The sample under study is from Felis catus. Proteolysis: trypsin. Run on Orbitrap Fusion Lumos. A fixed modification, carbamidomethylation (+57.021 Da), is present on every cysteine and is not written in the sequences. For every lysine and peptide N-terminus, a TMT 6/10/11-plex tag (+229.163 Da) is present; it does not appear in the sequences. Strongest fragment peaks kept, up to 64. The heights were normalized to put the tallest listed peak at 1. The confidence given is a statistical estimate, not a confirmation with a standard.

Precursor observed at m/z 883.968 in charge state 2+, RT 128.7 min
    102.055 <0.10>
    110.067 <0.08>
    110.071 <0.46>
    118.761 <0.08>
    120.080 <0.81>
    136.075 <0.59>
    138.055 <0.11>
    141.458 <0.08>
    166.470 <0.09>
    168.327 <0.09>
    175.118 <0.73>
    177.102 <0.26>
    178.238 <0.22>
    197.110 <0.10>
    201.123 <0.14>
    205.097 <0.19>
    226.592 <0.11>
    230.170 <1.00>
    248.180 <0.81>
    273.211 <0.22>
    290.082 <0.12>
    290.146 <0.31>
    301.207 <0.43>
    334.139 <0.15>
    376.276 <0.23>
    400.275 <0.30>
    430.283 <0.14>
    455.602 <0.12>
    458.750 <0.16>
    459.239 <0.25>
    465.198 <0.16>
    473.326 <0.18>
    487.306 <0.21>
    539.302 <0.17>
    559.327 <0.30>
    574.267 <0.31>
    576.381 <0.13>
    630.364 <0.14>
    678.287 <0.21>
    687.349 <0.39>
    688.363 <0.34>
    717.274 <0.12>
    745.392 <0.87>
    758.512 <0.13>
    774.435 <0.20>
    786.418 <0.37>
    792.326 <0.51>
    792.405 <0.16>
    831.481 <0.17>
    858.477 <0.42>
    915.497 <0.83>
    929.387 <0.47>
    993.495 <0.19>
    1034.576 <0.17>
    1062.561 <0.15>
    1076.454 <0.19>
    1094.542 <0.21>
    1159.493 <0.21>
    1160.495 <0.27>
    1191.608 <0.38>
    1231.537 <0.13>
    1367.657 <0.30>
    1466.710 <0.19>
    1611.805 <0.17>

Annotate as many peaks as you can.
imm E at 102.06; imm F at 120.08; y1 at 175.12; intact tag at 230.17; a1 at 273.21; b1 at 301.21; b2 at 400.28; internal-TFSE at 465.20; b3 at 487.31; y5 at 630.36; b5 at 774.44; y8 at 993.50; y9 at 1094.54; y11 at 1367.66; y12 at 1466.71

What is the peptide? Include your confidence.
AVSWTFSEENVIR
ID confidence: very strong, 99%
Further peaks fit a co-eluting peptide: SLEEGLGFEYAM[+15.9949]FHNCVEDR [z=3] - y2 at 290.15; b2 at 430.28; b3 at 559.33; y5 at 678.29; b5 at 745.39; y6 at 792.33; b6 at 858.48; b7 at 915.50; y7 at 929.39; b8 at 1062.56; y8 at 1076.45; b9 at 1191.61